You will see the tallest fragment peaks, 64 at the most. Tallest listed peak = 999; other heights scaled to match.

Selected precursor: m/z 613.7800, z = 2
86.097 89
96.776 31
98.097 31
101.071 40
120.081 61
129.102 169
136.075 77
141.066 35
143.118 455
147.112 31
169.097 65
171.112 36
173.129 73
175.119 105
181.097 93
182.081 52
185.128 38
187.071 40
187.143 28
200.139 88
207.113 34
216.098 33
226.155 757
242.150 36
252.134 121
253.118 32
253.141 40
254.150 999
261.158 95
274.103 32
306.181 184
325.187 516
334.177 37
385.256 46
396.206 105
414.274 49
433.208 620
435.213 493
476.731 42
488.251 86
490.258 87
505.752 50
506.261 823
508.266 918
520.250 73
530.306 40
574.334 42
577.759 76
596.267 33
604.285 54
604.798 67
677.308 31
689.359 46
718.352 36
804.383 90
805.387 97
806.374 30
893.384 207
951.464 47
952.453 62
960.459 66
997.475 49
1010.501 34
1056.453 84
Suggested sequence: (cam)-IYSESDDVNK (low)
Precursor neutral mass: 1225.545 Da
Annotated peaks: 147.112 [y1 +K]; 261.158 [y2 +N]; 677.308 [y6]; 893.384 [y8 +SE]; 1056.453 [y9 +Y]; 171.112 [b1 +(cam)-I]; 334.177 [b2 +Y]; 129.102 [y1-H2O]; 143.118 [a1]; 306.181 [a2]; 86.097 [immonium L/I]; 136.075 [immonium Y]

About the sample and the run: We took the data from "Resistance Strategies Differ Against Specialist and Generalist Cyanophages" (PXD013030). Conditions of this sample: organism: Synechococcus; treatment: cyanophage infection. The sample was digested using trypsin. The instrument was Q Exactive, and the fragmentation method was HCD.